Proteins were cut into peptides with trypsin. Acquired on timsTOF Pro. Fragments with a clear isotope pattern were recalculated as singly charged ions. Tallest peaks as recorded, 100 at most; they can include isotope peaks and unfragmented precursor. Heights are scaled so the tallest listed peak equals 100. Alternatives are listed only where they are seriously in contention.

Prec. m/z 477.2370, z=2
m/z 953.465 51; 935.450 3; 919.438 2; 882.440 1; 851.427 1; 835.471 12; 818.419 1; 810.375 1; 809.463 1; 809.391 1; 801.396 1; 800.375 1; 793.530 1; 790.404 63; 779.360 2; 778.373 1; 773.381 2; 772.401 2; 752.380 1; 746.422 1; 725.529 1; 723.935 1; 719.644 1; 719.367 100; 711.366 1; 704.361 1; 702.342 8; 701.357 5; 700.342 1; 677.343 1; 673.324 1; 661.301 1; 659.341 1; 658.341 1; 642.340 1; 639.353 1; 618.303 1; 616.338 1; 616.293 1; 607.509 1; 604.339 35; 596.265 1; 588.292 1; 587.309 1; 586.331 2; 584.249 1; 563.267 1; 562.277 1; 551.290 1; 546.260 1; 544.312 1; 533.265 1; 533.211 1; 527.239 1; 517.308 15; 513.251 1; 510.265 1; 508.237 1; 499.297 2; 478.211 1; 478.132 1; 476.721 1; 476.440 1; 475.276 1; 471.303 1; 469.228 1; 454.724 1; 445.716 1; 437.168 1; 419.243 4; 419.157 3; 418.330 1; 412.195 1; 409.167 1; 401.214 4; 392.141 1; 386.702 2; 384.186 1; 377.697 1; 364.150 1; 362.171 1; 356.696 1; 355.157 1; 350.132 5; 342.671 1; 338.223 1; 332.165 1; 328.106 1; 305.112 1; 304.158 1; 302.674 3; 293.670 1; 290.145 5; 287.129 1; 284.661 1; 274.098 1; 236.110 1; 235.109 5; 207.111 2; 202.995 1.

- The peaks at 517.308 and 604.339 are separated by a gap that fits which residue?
  The residue mass of serine (S) is 87.032, which matches the gap of 87.031.

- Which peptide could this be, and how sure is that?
  YADSVKDR (prob. 0.99)

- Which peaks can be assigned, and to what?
  290.15,y2
517.31,y4
604.34,y5
302.67,y5++
719.37,y6
790.40,y7
235.11,b2
350.13,b3
437.17,b4
779.36,b7
401.21,y3-NH3
499.30,y4-H2O
586.33,y5-H2O
587.31,y5-NH3
293.67,y5-H2O++
701.36,y6-H2O
702.34,y6-NH3
772.40,y7-H2O
773.38,y7-NH3
386.70,y7-H2O++
419.16,b4-H2O
207.11,a2
953.47,p
236.11,b2 isotope

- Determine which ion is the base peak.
  The ion y6 gives the peak at m/z 719.367; it corresponds to the last 6 residues (DSVKDR), charge 1+.

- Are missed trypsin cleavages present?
  Missed after K6; count 1.

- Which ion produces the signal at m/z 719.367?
  m/z 719.367 corresponds to y6, i.e. the last 6 residues (DSVKDR), charge 1+.